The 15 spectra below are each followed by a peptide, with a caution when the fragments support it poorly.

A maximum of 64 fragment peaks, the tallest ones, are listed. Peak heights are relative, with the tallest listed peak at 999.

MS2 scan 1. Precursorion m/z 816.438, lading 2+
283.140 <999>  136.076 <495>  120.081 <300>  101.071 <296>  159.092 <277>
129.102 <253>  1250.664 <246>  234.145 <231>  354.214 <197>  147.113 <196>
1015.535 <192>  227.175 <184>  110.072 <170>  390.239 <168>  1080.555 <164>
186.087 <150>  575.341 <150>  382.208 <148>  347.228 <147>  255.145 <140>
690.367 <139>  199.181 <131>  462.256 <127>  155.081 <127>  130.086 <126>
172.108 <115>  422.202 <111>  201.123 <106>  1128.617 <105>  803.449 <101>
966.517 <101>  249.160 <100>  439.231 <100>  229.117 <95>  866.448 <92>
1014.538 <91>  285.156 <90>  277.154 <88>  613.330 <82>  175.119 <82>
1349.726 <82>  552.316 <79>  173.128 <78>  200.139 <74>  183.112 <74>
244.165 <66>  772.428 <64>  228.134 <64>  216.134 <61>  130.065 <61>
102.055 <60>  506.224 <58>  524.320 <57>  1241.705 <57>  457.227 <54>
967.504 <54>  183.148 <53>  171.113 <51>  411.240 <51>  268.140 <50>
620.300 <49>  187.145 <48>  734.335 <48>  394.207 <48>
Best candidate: PGQVGINYLDLDLSK (prob. 99%)
Monoisotopic mass: 1630.8566 Da; Order taken from the database: P1-G2
Peak identities: 101.071 [imm Q]; 129.102 [y1-H2O]; 130.086 [y1-NH3]; 136.076 [imm Y]; 147.113 [y1]; 155.081 [b2]; 171.113 [internal-GI]; 173.128 [internal-LS-CO]; 183.112 [internal-LS-H2O]; 186.087 [internal-GQ]; 200.139 [internal-QV-CO]; 201.123 [internal-LS]; 216.134 [y2-H2O]; 228.134 [internal-QV]; 229.117 [internal-LD]; 234.145 [y2]; 249.160 [internal-YL-CO]; 255.145 [a3]; 277.154 [internal-YL]; 283.140 [b3]; 285.156 [internal-GQV]; 347.228 [y3]; 354.214 [a4]; 382.208 [b4]; 422.202 [b5-NH3]; 439.231 [b5]; 457.227 [internal-LDLD]; 462.256 [y4]; 506.224 [internal-NYLD]; 524.320 [a6]; 552.316 [b6]; 575.341 [y5]; 690.367 [y6]; 803.449 [y7]; 966.517 [y8]; 1080.555 [y9]; 1250.664 [y11]; 1349.726 [y12]

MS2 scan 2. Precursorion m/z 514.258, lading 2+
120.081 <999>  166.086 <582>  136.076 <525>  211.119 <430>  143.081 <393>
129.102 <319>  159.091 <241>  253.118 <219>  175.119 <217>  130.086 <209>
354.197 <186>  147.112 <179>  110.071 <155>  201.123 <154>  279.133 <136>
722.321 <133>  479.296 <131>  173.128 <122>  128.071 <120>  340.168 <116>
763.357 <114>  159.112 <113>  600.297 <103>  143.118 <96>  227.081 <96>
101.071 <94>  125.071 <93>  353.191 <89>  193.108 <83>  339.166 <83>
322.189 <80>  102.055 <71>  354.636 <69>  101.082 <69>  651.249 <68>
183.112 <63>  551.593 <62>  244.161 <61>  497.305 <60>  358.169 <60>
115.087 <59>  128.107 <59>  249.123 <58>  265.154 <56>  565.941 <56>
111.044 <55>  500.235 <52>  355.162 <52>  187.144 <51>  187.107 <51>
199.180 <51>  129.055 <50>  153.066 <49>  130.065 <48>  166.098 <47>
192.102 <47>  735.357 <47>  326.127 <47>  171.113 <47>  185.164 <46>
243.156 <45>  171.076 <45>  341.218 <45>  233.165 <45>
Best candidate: KNDLEYVF (prob. 50%); alternatively other (prob. 50%)
Peak identities: 102.055 [imm E]; 120.081 [imm F]; 136.076 [imm Y]; 166.086 [y1]; 265.154 [y2]; 358.169 [b3]; 600.297 [b5]; 763.357 [b6]

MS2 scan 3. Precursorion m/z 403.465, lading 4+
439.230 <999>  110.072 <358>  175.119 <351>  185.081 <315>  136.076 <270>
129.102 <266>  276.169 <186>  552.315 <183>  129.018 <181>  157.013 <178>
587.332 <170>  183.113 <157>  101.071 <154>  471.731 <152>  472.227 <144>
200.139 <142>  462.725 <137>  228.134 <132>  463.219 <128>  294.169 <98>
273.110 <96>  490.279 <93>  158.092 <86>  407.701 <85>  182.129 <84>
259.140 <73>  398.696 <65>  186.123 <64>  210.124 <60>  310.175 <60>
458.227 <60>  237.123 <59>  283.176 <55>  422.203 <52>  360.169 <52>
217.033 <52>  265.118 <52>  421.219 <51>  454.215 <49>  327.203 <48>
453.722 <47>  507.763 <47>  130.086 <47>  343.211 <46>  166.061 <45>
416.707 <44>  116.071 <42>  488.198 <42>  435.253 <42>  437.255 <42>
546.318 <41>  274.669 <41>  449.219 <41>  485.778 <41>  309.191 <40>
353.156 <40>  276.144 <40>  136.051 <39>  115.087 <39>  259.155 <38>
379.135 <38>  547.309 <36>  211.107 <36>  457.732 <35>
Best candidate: QVVQHH[+15.9949]SQVIYTR (prob. 35%); alternatively QVVQH[+15.9949]HSQVIYTR (prob. 35%); alternatively other (prob. 30%)
These differ only in where the modification sits.
Peak identities (first sequence): 101.071 [a1]; 110.072 [imm H]; 136.076 [imm Y]; 158.092 [y1-NH3]; 175.119 [y1]; 200.139 [a2]; 210.124 [b2-H2O]; 211.107 [b2-NH3]; 228.134 [b2]; 237.123 [internal-YT-CO]; 259.140 [y2-NH3]; 265.118 [internal-YT]; 276.169 [y2]; 309.191 [b3-H2O]; 310.175 [b3-NH3]; 327.203 [b3]; 407.701 [b7-H2O++]; 416.707 [b7++]; 421.219 [y3-H2O]; 422.203 [y3-NH3]; 437.255 [b4-H2O]; 439.230 [y3]; 471.731 [b8-H2O++]; 472.227 [b8-NH3++]; 552.315 [y4]

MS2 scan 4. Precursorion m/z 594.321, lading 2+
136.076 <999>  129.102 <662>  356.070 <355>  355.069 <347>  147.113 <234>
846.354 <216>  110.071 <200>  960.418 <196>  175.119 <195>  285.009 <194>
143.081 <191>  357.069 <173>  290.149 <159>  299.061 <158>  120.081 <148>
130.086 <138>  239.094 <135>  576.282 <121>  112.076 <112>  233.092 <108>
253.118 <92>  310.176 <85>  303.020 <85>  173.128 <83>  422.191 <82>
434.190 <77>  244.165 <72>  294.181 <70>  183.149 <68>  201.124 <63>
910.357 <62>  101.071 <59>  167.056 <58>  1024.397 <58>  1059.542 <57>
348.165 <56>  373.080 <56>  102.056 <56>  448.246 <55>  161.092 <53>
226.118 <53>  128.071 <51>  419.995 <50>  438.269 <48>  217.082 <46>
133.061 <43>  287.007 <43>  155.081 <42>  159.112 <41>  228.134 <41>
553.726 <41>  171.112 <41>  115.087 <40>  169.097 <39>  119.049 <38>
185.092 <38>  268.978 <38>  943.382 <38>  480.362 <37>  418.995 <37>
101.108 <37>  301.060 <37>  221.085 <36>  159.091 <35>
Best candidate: KVDTFTSVYK (prob. 50%); alternatively other (prob. 50%)
Peak identities: 101.108 [a1]; 120.081 [imm F]; 129.102 [y1-H2O]; 130.086 [y1-NH3]; 136.076 [imm Y]; 147.113 [y1]; 310.176 [y2]; 1059.542 [y9]

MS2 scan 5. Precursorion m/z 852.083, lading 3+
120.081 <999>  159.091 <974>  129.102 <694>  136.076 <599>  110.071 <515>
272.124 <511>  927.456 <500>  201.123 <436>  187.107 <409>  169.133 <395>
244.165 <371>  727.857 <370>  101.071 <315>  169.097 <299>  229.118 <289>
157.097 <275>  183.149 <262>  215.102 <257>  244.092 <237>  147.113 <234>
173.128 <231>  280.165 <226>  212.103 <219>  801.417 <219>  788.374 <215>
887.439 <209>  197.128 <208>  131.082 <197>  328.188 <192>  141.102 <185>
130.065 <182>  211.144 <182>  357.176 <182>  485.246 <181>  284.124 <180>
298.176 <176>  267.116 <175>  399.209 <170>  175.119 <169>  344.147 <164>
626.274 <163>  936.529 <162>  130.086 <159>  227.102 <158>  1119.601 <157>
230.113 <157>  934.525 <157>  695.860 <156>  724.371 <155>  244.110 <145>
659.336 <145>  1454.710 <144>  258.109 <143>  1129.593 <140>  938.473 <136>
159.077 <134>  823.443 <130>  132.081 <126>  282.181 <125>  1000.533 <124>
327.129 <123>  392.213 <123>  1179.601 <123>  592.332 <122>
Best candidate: GVDLDQLLDMPN[+0.9840]NQLVELM[+15.9949]HSR (prob. 45%); alternatively GVDLDQLLDMPNN[+0.9840]QLVELM[+15.9949]HSR (prob. 40%); alternatively other (prob. 15%)
These differ only in where the modification sits.
Peak identities (first sequence): 101.071 [imm Q]; 110.071 [imm H]; 129.102 [a2]; 157.097 [b2]; 175.119 [y1]; 272.124 [b3]; 327.129 [internal-PN[+0.9840]N]; 328.188 [internal-VDL]; 344.147 [internal-DLD]; 357.176 [internal-LDQ]; 399.209 [y3]; 659.336 [y5]; 695.860 [y12-CH4SO++]; 724.371 [y6-CH4SO]; 727.857 [y12++]; 788.374 [y6]; 823.443 [y7-CH4SO]; 887.439 [y7]; 936.529 [y8-CH4SO]; 1000.533 [y8]; 1454.710 [y12]

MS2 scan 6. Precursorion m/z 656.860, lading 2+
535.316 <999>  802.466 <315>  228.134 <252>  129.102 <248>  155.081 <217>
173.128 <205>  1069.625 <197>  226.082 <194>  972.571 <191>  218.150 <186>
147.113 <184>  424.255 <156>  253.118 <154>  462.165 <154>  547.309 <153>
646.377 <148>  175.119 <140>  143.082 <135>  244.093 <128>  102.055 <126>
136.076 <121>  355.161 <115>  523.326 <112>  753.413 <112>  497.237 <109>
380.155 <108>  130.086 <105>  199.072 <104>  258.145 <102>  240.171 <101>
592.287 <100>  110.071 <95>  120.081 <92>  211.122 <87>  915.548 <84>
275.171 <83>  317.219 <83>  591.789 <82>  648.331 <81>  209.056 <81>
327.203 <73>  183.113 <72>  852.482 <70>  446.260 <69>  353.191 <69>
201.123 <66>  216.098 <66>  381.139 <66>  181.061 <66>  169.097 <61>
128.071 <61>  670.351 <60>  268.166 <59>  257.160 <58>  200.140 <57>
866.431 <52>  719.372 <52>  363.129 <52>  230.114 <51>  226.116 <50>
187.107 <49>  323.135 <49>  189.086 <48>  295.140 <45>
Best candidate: ENPGIK[+27.9949]VTEVAK (prob. 90%)
Monoisotopic mass: 1311.7034 Da; Order taken from the database: E1-N2
Peak identities: 102.055 [a1]; 129.102 [y1-H2O]; 130.086 [y1-NH3]; 147.113 [y1]; 155.081 [internal-PG]; 200.140 [y2-H2O]; 201.123 [y2-NH3]; 216.098 [a2]; 218.150 [y2]; 226.082 [b2-H2O]; 244.093 [b2]; 268.166 [internal-PGI]; 317.219 [y3]; 323.135 [b3-H2O]; 327.203 [internal-GIK[+27.9949]]; 380.155 [b4-H2O]; 381.139 [b4-NH3]; 424.255 [internal-PGIK[+27.9949]]; 446.260 [y4]; 523.326 [internal-PGIK[+27.9949]V]; 535.316 [y10++]; 547.309 [y5]; 646.377 [y6]; 802.466 [y7]; 915.548 [y8]; 972.571 [y9]; 1069.625 [y10]

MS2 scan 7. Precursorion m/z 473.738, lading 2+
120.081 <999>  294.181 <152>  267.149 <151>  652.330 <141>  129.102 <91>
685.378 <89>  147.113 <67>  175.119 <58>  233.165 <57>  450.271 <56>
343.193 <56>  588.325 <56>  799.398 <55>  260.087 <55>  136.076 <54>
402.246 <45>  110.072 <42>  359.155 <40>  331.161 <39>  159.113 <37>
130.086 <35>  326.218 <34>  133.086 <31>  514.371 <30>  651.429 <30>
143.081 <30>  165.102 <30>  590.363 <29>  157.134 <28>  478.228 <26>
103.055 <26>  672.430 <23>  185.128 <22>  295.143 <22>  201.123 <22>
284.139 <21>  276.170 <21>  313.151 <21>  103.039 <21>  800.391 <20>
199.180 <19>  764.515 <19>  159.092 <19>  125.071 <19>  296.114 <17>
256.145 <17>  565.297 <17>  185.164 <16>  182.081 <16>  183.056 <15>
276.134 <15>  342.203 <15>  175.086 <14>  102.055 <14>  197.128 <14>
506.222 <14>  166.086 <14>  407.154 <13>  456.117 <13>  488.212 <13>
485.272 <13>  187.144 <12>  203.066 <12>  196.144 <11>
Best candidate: FFSN[+0.9840]GVFK (prob. 99%)
Monoisotopic mass: 945.4596 Da; Order taken from the database: G5-V6
Peak identities: 120.081 [imm F]; 129.102 [y1-H2O]; 130.086 [y1-NH3]; 147.113 [y1]; 203.066 [internal-SN[+0.9840]]; 260.087 [internal-SN[+0.9840]G]; 267.149 [a2]; 276.170 [y2-H2O]; 294.181 [y2]; 295.143 [b2]; 359.155 [internal-SN[+0.9840]GV]; 407.154 [internal-FSN[+0.9840]G]; 450.271 [y4]; 565.297 [y5]; 652.330 [y6]; 799.398 [y7]

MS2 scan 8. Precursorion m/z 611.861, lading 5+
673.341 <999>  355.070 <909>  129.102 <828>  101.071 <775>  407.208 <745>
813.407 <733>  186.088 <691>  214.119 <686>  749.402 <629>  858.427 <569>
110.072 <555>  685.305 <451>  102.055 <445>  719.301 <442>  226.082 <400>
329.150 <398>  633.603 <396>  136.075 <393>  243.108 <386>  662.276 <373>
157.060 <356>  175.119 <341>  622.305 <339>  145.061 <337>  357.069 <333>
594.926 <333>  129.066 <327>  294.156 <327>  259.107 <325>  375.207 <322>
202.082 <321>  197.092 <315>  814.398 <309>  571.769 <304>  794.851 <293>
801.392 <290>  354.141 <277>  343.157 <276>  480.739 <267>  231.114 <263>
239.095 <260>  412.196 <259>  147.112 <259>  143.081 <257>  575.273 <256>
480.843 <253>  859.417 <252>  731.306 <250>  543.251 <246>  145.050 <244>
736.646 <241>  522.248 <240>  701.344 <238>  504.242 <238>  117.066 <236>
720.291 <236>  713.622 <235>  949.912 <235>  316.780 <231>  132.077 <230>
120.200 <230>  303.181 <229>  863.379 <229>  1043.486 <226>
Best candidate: GGHDNWNNGQNEEQDDSITEPEHM[+15.9949]RK at M+2 (prob. 45%); alternatively GGHDNWNNGQNEEQDDSITEPEH[+15.9949]MRK at M+2 (prob. 5%); alternatively other (prob. 50%)
These differ only in where the modification sits.
Peak identities (first sequence): 101.071 [imm Q]; 102.055 [imm E]; 110.072 [imm H]; 129.102 [y1-H2O]; 147.112 [y1]; 294.156 [y4++]; 375.207 [y6-CH4SO++]; 407.208 [y6++]; 522.248 [y8++]; 622.305 [y10++]; 749.402 [y6-CH4SO]; 813.407 [y6]; 1043.486 [y8]

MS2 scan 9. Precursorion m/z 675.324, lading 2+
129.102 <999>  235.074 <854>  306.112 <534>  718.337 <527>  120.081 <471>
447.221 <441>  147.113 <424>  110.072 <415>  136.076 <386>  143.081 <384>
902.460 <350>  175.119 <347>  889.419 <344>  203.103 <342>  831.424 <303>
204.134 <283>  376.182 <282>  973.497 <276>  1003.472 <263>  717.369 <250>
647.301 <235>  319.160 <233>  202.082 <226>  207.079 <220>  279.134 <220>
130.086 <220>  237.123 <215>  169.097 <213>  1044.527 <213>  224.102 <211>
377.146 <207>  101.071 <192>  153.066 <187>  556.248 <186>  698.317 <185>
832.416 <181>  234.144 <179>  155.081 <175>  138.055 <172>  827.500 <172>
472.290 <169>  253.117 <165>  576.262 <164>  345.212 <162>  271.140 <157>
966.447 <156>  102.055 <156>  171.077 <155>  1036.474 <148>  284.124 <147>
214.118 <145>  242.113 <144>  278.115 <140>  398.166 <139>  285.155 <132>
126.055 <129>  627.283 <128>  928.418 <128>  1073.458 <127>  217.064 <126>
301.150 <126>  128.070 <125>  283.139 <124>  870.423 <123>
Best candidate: M[+15.9949]SAAAAIAAEAGN[+0.9840]GK (prob. 98%)
Monoisotopic mass: 1348.6293 Da; Order taken from the database: M1-S2
Peak identities: 102.055 [imm E]; 129.102 [y1-H2O]; 130.086 [y1-NH3]; 147.113 [y1]; 171.077 [b2-CH4SO]; 204.134 [y2]; 207.079 [a2]; 214.118 [internal-AAA]; 217.064 [b2-H2O]; 235.074 [b2]; 242.113 [b3-CH4SO]; 278.115 [a3]; 285.155 [internal-AAAA]; 301.150 [y3-H2O]; 306.112 [b3]; 319.160 [y3]; 376.182 [y4]; 377.146 [b4]; 447.221 [y5]; 576.262 [y6]; 647.301 [y7]; 718.337 [y8]; 831.424 [y9]; 902.460 [y10]; 973.497 [y11]; 1044.527 [y12]

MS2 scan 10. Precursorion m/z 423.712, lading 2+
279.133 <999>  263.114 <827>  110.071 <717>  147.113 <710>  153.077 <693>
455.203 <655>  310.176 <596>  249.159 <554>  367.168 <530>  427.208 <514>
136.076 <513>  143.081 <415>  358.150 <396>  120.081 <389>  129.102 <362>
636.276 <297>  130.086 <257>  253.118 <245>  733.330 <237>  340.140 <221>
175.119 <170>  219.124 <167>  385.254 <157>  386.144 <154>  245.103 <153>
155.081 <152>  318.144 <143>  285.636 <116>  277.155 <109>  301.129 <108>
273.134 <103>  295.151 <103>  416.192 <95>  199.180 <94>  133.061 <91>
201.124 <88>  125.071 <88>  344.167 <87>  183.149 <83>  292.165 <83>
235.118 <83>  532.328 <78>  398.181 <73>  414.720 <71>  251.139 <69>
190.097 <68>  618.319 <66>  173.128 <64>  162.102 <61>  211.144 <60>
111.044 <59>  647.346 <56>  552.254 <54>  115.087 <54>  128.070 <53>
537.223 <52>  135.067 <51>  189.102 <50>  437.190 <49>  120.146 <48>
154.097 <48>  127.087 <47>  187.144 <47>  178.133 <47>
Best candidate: LPGYHPY (prob. 90%)
Monoisotopic mass: 845.4072 Da; Specificity: one end was not made by the enzyme; Order taken from the database: G3-Y4, P6-Y7
Peak identities: 110.071 [imm H]; 136.076 [imm Y]; 183.149 [a2]; 211.144 [b2]; 279.133 [y2]; 318.144 [internal-PGY]; 358.150 [internal-GYH]; 367.168 [y6++]; 398.181 [y3-H2O]; 416.192 [y3]; 455.203 [internal-PGYH]; 552.254 [internal-PGYHP]; 636.276 [y5]; 733.330 [y6]

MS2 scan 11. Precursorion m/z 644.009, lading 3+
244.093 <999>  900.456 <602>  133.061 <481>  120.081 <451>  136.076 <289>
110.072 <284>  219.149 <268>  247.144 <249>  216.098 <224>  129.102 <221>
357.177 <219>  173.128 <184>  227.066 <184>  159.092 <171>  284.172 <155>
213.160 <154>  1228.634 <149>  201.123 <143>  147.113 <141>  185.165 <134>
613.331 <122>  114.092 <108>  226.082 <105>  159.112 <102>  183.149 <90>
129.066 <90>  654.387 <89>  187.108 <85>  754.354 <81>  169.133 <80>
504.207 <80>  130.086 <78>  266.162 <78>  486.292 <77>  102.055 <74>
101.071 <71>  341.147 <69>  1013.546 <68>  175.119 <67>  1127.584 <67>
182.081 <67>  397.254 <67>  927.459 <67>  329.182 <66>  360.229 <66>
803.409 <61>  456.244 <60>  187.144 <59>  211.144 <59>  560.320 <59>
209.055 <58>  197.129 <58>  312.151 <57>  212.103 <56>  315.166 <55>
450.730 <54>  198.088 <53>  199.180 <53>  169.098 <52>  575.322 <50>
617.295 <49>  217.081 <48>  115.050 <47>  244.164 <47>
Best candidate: N[+0.9840]QIVFVTNLPNEYLHK (prob. 95%)
Monoisotopic mass: 1928.9996 Da; Order taken from the database: N1-Q2, F5-V6, N11-E12
Peak identities: 101.071 [imm Q]; 102.055 [imm E]; 110.072 [imm H]; 120.081 [imm F]; 129.102 [y1-H2O]; 130.086 [y1-NH3]; 136.076 [imm Y]; 147.113 [y1]; 173.128 [internal-VT-CO]; 183.149 [internal-LP-CO]; 185.165 [internal-IV-CO]; 201.123 [internal-VT]; 211.144 [internal-LP]; 212.103 [internal-PN]; 213.160 [internal-IV]; 216.098 [a2]; 219.149 [internal-VF-CO]; 226.082 [b2-H2O]; 227.066 [b2-NH3]; 244.093 [b2]; 247.144 [internal-VF]; 266.162 [y2-H2O]; 284.172 [y2]; 315.166 [internal-VTN]; 329.182 [a3]; 341.147 [internal-PNE]; 357.177 [b3]; 360.229 [internal-IVF]; 397.254 [y3]; 450.730 [y7++]; 456.244 [b4]; 504.207 [internal-PNEY]; 560.320 [y4]; 617.295 [internal-PNEYL]; 754.354 [internal-PNEYLH]; 803.409 [y6]; 900.456 [y7]; 1013.546 [y8]; 1127.584 [y9]; 1228.634 [y10]

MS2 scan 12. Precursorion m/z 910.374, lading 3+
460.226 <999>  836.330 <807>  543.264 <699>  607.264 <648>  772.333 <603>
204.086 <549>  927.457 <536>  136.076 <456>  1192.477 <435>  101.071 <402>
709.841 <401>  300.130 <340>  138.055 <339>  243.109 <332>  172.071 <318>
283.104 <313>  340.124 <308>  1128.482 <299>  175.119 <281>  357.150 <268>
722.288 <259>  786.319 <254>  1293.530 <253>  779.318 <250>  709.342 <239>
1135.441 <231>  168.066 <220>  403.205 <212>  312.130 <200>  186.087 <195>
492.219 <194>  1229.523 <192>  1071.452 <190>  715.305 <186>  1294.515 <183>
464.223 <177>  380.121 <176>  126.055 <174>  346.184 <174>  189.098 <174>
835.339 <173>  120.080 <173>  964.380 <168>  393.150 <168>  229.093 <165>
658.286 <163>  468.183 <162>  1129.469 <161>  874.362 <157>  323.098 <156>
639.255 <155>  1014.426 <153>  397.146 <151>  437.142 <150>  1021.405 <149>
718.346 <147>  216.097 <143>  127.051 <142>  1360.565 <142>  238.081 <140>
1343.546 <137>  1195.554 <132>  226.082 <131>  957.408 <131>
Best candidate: GNQGGGQGFAGNNYNTGGGGQGGN[+0.9840]M[+15.9949]GGGNR (prob. 99%)
Monoisotopic mass: 2728.1029 Da; Order taken from the database: G1-N2, G5-N15, G20-Q21, G28-N29
Peak identities: 101.071 [imm Q]; 120.080 [imm F]; 136.076 [imm Y]; 172.071 [b2]; 175.119 [y1]; 186.087 [internal-QG]; 216.097 [internal-NT]; 229.093 [internal-NN]; 243.109 [internal-NQ]; 283.104 [b3-NH3]; 300.130 [b3]; 340.124 [b4-NH3]; 346.184 [y3]; 357.150 [b4]; 397.146 [b5-NH3]; 403.205 [y4]; 460.226 [y5]; 543.264 [y6-CH4SO]; 607.264 [y6]; 658.286 [y7-CH4SO]; 722.288 [y7]; 772.333 [y9-CH4SO]; 786.319 [b9-NH3]; 836.330 [y9]; 957.408 [y11-CH4SO]; 1021.405 [y11]; 1071.452 [y13-CH4SO]; 1128.482 [y14-CH4SO]; 1192.477 [y14]; 1229.523 [y15-CH4SO]; 1293.530 [y15]

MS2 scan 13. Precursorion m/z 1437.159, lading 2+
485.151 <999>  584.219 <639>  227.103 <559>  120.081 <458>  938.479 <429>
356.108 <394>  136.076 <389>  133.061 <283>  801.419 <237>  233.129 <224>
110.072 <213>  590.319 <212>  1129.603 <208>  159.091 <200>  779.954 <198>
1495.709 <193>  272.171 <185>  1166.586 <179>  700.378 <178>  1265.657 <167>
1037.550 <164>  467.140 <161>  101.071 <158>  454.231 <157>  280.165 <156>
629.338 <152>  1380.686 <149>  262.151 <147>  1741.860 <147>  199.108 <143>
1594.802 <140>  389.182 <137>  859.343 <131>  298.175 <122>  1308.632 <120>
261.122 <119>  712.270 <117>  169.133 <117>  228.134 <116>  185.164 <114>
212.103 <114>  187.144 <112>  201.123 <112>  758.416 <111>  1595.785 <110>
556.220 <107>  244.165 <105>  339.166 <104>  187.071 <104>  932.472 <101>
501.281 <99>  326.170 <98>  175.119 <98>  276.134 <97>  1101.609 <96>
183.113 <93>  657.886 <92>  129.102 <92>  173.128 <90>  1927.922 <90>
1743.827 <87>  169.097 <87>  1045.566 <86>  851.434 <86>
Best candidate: [+27.9949]-DDPEVQFSWFVDDVEVHTAQTQPR (prob. 90%)
Monoisotopic mass: 2872.2940 Da; Order taken from the database: D1-P3, F10-V11, T21-Q22
Peak identities: 101.071 [imm Q]; 110.072 [imm H]; 120.081 [imm F]; 159.091 [imm W]; 175.119 [y1]; 199.108 [internal-PE-CO]; 227.103 [internal-PE]; 228.134 [internal-VQ]; 272.171 [y2]; 276.134 [internal-QF]; 326.170 [internal-PEV]; 356.108 [b3]; 454.231 [internal-PEVQ]; 467.140 [b4-H2O]; 485.151 [b4]; 501.281 [y4]; 556.220 [a5]; 584.219 [b5]; 629.338 [y5]; 700.378 [y6]; 712.270 [b6]; 801.419 [y7]; 859.343 [b7]; 938.479 [y8]; 1037.550 [y9]; 1166.586 [y10]; 1265.657 [y11]; 1380.686 [y12]; 1495.709 [y13]; 1741.860 [y15]; 1927.922 [y16]

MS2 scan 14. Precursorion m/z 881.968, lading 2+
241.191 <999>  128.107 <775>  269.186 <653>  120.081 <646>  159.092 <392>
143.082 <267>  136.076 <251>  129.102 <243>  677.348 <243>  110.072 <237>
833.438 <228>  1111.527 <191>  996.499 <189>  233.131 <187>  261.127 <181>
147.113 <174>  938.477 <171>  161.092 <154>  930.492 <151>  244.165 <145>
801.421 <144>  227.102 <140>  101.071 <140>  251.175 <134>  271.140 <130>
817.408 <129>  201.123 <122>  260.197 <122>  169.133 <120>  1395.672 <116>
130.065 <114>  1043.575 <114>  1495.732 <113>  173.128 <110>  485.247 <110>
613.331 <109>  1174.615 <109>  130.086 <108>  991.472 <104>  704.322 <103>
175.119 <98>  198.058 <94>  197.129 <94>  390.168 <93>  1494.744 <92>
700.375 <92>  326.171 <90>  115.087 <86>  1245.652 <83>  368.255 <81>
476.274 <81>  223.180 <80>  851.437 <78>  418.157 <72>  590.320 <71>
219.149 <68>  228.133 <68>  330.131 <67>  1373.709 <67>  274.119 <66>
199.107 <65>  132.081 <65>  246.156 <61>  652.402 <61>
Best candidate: [+42.0106]-LIVGNLDYGVSNTDIK (prob. 85%); alternatively other (prob. 15%)
Monoisotopic mass: 1761.9149 Da; Order taken from the database: L1-I2, G4-L6, G9-V10, T13-D14
Peak identities: 128.107 [a1]; 129.102 [y1-H2O]; 130.086 [y1-NH3]; 136.076 [imm Y]; 147.113 [y1]; 228.133 [internal-NL]; 241.191 [a2]; 251.175 [b2-H2O]; 260.197 [y2]; 269.186 [b2]; 271.140 [internal-VGN]; 368.255 [b3]; 418.157 [internal-SNTD]; 476.274 [y4]; 590.320 [y5]; 652.402 [b6]; 677.348 [y6]; 833.438 [y8]; 930.492 [b8]; 996.499 [y9]; 1111.527 [y10]; 1395.672 [y13]; 1494.744 [y14]

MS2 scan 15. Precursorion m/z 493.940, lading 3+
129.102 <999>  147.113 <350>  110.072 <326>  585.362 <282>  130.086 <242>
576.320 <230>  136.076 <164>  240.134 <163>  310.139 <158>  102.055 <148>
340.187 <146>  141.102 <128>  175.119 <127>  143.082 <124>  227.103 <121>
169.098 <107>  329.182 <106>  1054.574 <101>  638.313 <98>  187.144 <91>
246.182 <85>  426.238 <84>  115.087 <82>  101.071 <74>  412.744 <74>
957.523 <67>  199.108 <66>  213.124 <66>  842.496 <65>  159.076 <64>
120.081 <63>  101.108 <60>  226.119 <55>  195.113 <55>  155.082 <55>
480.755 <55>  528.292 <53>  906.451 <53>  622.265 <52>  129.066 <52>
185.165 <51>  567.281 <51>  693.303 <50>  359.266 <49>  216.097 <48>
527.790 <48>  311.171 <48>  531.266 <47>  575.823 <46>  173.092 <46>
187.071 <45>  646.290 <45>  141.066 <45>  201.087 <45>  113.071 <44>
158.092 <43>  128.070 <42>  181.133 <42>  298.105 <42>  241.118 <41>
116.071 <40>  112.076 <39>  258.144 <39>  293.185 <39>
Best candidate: KEAPPN[+0.9840]EKPEIVK (prob. 99%)
Monoisotopic mass: 1478.7981 Da; Order taken from the database: K1-E2, E7-K8, P9-E10
Peak identities: 101.108 [a1]; 102.055 [imm E]; 129.102 [y1-H2O]; 130.086 [y1-NH3]; 147.113 [y1]; 240.134 [b2-H2O]; 241.118 [b2-NH3]; 246.182 [y2]; 258.144 [b2]; 293.185 [y5++]; 310.139 [internal-PPN[+0.9840]]; 311.171 [b3-H2O]; 329.182 [b3]; 340.187 [internal-PEI]; 359.266 [y3]; 412.744 [y7-H2O++]; 426.238 [b4]; 527.790 [y9++]; 528.292 [y9++ iso1]; 567.281 [internal-PPN[+0.9840]EK]; 576.320 [y10++]; 585.362 [y5]; 638.313 [b6]; 842.496 [y7]; 957.523 [y8]; 1054.574 [y9]

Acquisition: The sample was prepared from Drosophila melanogaster. Proteins were subjected to digestion with trypsin. The peptide ions were fragmented by HCD; the mass spectrometer was Q Exactive.